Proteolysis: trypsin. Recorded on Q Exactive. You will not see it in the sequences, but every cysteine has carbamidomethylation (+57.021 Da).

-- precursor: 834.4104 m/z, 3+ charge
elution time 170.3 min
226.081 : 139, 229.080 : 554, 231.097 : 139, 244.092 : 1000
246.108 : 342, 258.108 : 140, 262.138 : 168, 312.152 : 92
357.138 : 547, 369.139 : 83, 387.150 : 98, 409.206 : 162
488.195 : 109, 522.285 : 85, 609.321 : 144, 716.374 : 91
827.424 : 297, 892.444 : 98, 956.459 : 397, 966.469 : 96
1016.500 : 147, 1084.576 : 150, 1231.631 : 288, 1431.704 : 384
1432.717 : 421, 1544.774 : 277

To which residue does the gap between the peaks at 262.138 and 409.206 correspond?
A gap of 147.068 fits phenylalanine (F), residue mass 147.068.

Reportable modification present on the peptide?
Yes. To be listed: acetylation on the N-terminus.

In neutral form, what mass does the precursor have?
2500.209 Da = 3 × (m/z − 1.00728).

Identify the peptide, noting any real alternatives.
[+42.0106]-ADQLTEEQIAEFKEAFSLFDK
Probability correct: 99%

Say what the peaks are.
ion	m/z
int DQ	244.092
b2	229.080
b3	357.138
y12 13C	1432.717
y8	956.459
y12	1431.704
y7	827.424
y10	1231.631
y13	1544.774
y2	262.138
y3	409.206
y9	1084.576
y17²⁺	1016.500
y5	609.321
int EQ	258.108
int TE	231.097
int TEEQ	488.195
y15-H2O²⁺	892.444
int EEQ	387.150
y4	522.285
int EEQ-H2O	369.139

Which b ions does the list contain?
b2 and b3.

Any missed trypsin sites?
The missed-cleavage count is 1, with no cut after K13.

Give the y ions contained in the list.
y2, y3, y4, y5, y7, y8, y9, y10, y12, y13 and y17.